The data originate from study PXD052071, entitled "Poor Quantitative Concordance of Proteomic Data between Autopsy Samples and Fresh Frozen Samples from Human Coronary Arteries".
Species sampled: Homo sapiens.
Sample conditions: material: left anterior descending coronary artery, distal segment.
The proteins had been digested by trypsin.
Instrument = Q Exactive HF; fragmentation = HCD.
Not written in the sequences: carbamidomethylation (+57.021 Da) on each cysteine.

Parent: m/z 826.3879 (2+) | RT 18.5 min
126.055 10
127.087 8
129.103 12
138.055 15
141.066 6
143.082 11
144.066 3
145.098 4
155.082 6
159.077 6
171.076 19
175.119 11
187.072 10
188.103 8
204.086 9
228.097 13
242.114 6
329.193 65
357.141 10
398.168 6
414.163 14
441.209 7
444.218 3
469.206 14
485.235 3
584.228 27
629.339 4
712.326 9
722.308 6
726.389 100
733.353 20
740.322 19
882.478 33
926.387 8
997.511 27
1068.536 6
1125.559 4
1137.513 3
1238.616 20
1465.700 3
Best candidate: GEP[Oxidation]GGP[Oxidation]GADGVPGKDGPR (prob. 0.75); alternatively other (prob. 0.25)
Measured neutral mass: 1650.761 Da
Interpreted peaks: int PG-CO at 127.09, int P[Oxidation]G-CO at 143.08, int PG at 155.08, a2 at 159.08, int P[Oxidation]G at 171.08, y1 at 175.12, b2 at 187.07, int P[Oxidation]GG at 228.10, int P[Oxidation]GA at 242.11, y3 at 329.19, b4 at 357.14, int P[Oxidation]GGP[Oxidation]G at 398.17, b5 at 414.16, y4 at 444.22, int P[Oxidation]GGP[Oxidation]GA at 469.21, b7 at 584.23, y6 at 629.34, y7 at 726.39, y16++ at 733.35, y9 at 882.48, b11 at 926.39, y10 at 997.51, y11 at 1068.54, y12 at 1125.56, y13 at 1238.62, y16 at 1465.70